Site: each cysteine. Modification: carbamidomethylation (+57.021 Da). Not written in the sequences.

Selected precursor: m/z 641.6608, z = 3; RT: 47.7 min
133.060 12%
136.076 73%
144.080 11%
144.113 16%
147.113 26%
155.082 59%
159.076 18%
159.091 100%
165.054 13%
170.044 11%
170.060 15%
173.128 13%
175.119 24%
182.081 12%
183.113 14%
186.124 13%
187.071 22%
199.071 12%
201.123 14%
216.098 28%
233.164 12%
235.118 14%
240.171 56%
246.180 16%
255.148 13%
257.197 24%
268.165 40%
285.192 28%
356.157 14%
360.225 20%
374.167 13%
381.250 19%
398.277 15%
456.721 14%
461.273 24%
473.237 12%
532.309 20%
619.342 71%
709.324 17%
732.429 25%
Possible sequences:
1. K(carb)ILFDTEDGEISATNVK | moderate
2. (carb)-KILFDTEDGEISATNVK | very low
Peak labels (first sequence): 147.113 = y1 +K; 246.180 = y2 +V; 360.225 = y3 +N; 461.273 = y4 +T; 532.309 = y5 +A; 619.342 = y6 +S; 732.429 = y7 +I; 285.192 = b2 +K(carb)I; 398.277 = b3 +L; 268.165 = b2-NH3; 381.250 = b3-NH3; 144.113 = a1; 257.197 = a2; 374.167 = internal SATN

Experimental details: The digesting enzyme was trypsin. MS2 fragmentation method: HCD.